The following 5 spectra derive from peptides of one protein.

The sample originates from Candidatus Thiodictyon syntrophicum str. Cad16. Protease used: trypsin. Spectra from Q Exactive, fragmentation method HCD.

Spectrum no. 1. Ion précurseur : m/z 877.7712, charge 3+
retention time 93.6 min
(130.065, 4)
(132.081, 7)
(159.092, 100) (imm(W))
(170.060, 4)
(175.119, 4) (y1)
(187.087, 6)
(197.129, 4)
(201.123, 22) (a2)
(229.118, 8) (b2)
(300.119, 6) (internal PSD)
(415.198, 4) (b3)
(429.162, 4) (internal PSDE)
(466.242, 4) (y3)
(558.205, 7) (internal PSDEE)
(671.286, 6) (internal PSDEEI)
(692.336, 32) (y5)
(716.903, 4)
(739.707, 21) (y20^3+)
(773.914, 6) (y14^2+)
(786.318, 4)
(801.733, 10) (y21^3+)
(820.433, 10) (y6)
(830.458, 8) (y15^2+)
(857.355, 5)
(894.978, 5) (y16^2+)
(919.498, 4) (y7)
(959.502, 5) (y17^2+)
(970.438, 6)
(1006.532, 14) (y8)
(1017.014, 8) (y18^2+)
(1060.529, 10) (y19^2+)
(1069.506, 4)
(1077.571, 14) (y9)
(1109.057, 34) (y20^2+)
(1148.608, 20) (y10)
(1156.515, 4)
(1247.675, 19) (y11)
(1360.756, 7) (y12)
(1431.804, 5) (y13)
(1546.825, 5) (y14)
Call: DIWPSDEEIDAIVAASVKPEQYR [0.99]

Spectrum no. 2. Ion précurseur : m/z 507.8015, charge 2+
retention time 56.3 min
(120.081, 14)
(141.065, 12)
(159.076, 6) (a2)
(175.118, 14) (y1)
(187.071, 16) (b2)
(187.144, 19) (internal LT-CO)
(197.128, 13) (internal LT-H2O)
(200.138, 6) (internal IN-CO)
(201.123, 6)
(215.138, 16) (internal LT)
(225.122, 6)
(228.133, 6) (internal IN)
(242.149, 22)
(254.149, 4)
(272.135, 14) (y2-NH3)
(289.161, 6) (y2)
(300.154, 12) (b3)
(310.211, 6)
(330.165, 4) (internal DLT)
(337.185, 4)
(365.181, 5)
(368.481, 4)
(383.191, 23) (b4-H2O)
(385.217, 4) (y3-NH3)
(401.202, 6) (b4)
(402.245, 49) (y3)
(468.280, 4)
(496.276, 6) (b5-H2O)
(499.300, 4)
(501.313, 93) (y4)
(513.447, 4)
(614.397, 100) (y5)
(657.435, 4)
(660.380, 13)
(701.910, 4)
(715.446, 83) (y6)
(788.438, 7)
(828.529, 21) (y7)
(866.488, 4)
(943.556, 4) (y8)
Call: ADLTLVINR [0.99]

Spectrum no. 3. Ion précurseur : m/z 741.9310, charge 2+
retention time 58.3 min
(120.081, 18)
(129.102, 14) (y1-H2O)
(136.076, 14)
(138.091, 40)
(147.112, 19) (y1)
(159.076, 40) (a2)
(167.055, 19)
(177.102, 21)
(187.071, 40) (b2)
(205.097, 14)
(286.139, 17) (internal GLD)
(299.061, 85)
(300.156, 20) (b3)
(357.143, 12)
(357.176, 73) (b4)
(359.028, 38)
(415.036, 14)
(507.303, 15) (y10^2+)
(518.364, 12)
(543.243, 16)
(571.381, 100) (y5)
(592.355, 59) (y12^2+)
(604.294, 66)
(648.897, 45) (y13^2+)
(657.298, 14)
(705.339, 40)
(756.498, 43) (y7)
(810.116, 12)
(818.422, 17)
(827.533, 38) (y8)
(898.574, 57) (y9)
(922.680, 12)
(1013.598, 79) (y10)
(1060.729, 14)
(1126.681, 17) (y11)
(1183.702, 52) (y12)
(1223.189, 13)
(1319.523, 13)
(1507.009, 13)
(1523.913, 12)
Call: DALGLDAAGKPITLK [0.99]

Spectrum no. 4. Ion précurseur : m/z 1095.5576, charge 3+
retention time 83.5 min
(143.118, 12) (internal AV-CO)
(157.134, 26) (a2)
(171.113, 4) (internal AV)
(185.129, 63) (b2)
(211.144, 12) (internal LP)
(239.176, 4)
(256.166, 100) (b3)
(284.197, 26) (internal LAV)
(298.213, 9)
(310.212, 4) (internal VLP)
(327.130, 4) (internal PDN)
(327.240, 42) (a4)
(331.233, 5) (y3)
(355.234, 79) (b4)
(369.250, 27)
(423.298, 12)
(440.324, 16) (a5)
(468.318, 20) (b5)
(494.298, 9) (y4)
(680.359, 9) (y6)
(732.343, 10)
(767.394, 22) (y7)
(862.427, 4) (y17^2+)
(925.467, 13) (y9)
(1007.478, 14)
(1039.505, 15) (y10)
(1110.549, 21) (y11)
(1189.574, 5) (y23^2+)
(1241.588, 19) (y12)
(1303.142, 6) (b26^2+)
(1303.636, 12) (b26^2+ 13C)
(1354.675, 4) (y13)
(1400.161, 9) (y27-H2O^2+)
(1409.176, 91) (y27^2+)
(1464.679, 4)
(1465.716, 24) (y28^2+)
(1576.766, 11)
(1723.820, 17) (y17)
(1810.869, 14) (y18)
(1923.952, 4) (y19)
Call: ALAVLPDNITTDHLSPSNAIMANSASGEYLAK [0.99]

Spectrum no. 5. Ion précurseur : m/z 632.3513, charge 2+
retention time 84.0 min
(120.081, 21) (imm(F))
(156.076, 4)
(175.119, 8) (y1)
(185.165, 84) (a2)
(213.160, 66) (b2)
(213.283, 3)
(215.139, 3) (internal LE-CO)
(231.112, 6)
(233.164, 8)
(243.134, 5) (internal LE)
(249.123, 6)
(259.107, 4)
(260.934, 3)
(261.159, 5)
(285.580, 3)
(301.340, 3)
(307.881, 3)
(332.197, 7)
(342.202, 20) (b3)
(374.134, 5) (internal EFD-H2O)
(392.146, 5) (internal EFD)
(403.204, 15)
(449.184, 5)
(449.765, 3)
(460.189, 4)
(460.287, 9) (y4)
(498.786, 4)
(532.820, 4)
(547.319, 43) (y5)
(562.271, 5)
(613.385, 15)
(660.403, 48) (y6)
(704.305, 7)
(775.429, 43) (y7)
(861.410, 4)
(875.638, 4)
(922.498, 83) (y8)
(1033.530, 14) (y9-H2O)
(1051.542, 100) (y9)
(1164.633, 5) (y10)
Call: VLEFDLSSVVR [0.99]

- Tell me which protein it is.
  aconitate hydratase (THSYN_26575, A0A2K8UGA2).

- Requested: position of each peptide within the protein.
  VLEFDLSSVVR (350-360), DALGLDAAGKPITLK (542-556), DIWPSDEEIDAIVAASVKPEQYR (557-579), ALAVLPDNITTDHLSPSNAIMANSASGEYLAK (630-661), ADLTLVINR (813-821).

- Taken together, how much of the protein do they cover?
  10%, that is 90 of 864 residues.